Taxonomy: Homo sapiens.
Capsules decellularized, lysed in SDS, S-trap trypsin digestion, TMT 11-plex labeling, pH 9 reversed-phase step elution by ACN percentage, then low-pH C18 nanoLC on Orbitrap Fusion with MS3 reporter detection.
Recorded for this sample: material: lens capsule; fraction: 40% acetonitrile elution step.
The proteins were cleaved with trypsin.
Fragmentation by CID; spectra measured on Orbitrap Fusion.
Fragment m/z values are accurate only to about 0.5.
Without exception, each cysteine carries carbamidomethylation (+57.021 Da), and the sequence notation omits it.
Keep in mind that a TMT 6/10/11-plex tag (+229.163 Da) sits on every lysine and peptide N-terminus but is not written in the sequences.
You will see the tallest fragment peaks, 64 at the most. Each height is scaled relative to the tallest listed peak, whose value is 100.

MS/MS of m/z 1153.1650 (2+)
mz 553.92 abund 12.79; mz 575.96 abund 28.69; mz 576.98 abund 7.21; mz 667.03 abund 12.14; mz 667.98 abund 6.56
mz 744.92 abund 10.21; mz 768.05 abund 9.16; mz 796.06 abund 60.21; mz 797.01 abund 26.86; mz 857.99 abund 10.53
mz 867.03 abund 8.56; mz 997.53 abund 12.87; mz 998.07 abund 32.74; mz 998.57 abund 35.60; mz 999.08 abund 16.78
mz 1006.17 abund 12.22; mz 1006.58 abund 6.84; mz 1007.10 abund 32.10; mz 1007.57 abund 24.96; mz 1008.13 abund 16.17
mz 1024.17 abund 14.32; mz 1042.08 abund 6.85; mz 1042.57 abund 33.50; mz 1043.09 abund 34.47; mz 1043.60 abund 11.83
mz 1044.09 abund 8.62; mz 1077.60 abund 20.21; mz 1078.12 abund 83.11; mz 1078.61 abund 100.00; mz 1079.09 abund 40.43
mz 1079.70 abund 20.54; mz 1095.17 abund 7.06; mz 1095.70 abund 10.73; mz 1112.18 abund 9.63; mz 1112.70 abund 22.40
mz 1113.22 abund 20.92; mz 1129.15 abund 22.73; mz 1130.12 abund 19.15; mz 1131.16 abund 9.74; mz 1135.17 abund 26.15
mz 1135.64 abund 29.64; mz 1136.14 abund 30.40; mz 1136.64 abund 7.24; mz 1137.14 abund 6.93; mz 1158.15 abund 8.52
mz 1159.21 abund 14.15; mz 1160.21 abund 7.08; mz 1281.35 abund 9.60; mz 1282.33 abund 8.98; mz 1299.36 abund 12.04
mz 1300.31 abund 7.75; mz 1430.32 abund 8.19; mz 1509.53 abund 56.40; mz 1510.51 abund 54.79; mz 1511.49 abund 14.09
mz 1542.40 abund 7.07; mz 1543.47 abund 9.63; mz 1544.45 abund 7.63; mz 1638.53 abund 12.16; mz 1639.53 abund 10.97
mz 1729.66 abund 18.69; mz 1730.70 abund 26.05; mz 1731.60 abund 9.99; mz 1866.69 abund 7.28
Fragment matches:
575.96 y3 +SLK
1024.17 y7
1299.36 y9 +FQ
1509.53 y11 +PI
1638.53 y12 +E
553.92 b3 +PIN
667.03 b4 +L
796.06 b5 +E
1006.58 b7 +PI
1729.66 b13
1281.35 b9 or y9-H2O
576.98 y3 iso1
667.98 b4 iso1
797.01 b5 iso1
1300.31 y9 iso1
1510.51 y11 iso1
1639.53 y12 iso1
Candidate sequences:
#1 PINLEPIFQGYIDSLK: weak